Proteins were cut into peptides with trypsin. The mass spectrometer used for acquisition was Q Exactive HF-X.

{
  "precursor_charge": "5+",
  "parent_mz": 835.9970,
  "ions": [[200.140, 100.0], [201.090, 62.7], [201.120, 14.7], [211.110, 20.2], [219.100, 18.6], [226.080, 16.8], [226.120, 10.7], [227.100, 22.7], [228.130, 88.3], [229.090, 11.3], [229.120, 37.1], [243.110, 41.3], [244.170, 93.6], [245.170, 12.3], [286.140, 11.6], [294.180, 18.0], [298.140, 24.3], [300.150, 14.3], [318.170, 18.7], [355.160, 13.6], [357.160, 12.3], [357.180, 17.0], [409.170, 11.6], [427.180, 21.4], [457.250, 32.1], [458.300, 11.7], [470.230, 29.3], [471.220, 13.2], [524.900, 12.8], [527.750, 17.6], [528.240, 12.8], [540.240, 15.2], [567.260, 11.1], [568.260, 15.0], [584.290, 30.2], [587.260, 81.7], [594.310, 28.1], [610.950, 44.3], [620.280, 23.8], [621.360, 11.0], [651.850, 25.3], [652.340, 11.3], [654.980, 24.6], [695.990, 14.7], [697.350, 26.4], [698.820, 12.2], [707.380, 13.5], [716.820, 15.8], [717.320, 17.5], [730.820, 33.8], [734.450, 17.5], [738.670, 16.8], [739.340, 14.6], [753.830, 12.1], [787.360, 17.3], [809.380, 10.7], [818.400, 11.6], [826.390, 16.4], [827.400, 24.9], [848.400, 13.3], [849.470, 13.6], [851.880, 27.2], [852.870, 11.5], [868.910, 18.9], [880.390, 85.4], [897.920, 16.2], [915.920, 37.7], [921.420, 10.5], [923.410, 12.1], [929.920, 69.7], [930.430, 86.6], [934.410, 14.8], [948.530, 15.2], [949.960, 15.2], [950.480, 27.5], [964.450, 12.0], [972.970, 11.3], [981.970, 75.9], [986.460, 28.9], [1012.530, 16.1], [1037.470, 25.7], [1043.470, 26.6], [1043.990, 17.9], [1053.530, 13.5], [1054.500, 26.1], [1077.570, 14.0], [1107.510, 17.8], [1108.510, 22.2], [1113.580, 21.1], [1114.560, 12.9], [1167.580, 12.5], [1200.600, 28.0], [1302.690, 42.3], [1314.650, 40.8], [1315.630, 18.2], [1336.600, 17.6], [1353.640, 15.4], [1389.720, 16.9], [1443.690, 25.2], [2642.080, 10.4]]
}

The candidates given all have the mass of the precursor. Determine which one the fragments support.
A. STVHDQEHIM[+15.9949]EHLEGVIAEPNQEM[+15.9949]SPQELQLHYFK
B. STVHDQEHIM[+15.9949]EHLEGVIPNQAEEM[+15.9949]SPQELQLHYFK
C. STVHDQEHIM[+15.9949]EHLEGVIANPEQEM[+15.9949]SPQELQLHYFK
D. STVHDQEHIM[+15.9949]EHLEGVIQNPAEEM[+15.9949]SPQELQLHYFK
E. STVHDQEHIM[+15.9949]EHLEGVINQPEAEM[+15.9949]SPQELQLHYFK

E, which is STVHDQEHIM[+15.9949]EHLEGVINQPEAEM[+15.9949]SPQELQLHYFK.

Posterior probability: 0.99
Interpreted peaks: b16++ isotope at 930.430, b15++ at 880.390, b15+++ at 587.260, y16++ at 981.970, b16++ at 929.920, y10 at 1302.690, b12++ at 730.820, y3 at 457.250, b17++ at 986.460, y4 at 594.310, y20-NH3++ at 1200.600, b14++ at 851.880, b18++ at 1043.470, y17-NH3++ at 1037.470, y10++ at 651.850, y16+++ at 654.980, internal PEA at 298.140, b16+++ at 620.280, internal PEAE at 427.180, y14++ at 868.910, y2 at 294.180, b19++ at 1107.510, b13++ at 787.360, y11 at 1389.720, b19+++ at 738.670, b5 at 540.240, y7 at 948.530, b14+++ at 568.260, b8 at 934.410, b18+++ at 695.990, y8 at 1077.570, internal QPE at 355.160, y5 at 707.380, internal EGV at 286.140, y16-H2O++ at 972.970, b16-NH3++ at 921.420